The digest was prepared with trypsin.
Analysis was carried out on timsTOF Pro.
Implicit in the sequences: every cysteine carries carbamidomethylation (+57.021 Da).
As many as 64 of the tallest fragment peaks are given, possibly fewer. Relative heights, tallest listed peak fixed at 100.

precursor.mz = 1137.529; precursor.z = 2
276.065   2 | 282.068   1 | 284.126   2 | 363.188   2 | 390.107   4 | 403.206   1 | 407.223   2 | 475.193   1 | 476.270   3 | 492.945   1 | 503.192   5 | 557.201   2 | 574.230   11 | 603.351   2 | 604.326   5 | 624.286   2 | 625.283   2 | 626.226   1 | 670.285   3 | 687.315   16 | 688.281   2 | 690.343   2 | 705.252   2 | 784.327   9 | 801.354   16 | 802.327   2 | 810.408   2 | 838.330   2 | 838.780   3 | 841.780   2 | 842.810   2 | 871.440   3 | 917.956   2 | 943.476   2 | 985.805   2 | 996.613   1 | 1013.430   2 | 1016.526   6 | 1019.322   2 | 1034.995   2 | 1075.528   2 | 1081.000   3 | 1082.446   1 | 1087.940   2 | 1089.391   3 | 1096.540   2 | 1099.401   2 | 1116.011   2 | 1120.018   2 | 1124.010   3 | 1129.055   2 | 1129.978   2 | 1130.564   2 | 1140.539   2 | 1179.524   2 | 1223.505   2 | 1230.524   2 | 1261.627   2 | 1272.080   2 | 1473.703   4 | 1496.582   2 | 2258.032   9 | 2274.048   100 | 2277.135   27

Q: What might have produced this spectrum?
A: NCDLAINPDSTGPESVQLTDK 99%

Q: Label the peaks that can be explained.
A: 363.188 (y3), 476.270 (y4), 604.326 (y5), 1016.526 (y9), 1261.627 (y12), 1473.703 (y14), 390.107 (b3), 503.192 (b4), 574.230 (b5), 687.315 (b6), 801.354 (b7), 1013.430 (b9), 557.201 (b5-NH3), 670.285 (b6-NH3), 784.327 (b7-NH3), 1082.446 (b10-H2O), 475.193 (a4), 2274.048 (p), 284.126 (internal GPE)